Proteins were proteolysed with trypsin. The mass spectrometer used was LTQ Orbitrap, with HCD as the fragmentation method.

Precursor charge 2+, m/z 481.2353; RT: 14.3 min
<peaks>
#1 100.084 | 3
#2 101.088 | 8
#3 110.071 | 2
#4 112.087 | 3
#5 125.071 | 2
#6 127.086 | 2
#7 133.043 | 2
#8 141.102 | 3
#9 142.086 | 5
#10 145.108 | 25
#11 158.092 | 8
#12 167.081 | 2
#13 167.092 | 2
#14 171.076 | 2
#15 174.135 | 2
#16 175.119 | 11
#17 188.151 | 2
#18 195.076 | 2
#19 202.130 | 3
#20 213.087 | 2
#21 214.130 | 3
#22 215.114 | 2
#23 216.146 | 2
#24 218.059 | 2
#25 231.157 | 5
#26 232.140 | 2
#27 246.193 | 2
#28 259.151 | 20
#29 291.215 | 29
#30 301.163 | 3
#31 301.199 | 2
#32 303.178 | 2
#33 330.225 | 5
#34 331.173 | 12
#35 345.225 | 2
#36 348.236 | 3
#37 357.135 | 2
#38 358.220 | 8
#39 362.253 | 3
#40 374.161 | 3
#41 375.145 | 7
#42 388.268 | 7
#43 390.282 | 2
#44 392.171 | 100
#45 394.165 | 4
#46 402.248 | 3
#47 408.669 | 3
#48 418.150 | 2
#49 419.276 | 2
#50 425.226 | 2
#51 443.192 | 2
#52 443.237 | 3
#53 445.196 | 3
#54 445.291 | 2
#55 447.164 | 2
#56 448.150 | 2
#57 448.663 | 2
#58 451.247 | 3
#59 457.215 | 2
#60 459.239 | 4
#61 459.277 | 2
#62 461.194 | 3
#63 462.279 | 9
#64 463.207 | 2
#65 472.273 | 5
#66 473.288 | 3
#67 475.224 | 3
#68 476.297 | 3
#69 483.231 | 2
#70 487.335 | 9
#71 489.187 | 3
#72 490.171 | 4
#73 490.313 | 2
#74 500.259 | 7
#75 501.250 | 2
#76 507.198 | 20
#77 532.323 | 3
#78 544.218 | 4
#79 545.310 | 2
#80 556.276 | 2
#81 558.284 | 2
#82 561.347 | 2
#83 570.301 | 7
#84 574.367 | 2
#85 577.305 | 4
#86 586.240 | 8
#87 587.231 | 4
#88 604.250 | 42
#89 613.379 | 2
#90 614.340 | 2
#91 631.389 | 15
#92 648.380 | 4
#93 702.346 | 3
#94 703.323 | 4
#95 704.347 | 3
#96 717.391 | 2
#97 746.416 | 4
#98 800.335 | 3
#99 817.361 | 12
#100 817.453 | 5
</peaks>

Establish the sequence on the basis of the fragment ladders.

Precursor record: m/z 481.2353 | charge 2+ | neutral mass 960.456 Da.

y series read C-terminus first; origin at water plus a proton (19.018):
y1 175.119: +156.101 = R
y2 232.140: +57.021 = G
y3 392.171: +160.031 = C(+57.02)
y4 507.198: +115.027 = tentatively D
y5 604.250: +97.052 = P
y6 703.323: +99.073 = V
From: last y ion; to: whole peptide (MH+); difference: 258.14 = N with the terminal +144.10

Starting from a proton (1.007), the b series reads from the N-terminus:
b1 259.151: +258.144 = N with the terminal +144.10
b2 358.220: +99.069 = V
b4 570.301: +212.081 = possibly D + P (order not shown)
From the end of the b ladder to the whole peptide (MH+, less water): 373.15 = a gap, not read here

Result: [iTRAQ4plex]-NVP<115.027>C[Carbamidomethyl]GR, incomplete where a mass is shown.

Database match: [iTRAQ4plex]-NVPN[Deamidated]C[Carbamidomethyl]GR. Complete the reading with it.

N[Deamidated] accounts for the 115.027 gap (calc. 115.027).
Its calculated mass is 960.457 Da, and the precursor gives 960.456.

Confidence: confident, 99%
Identified fragments: 112.087: R-NH3 immonium; 133.043: C(cam) immonium; 145.108: whole tag; 158.092: y1-NH3; 175.119: y1; 213.087: internal PN[Deamidated]; 214.130: y2-H2O; 215.114: y2-NH3; 218.059: internal C[Carbamidomethyl]G; 231.157: a1; 232.140: y2; 259.151: b1; 330.225: a2; 358.220: b2; 374.161: y3-H2O; 375.145: y3-NH3; 392.171: y3; 489.187: y4-H2O; 490.171: y4-NH3; 507.198: y4; 570.301: b4; 604.250: y5; 703.323: y6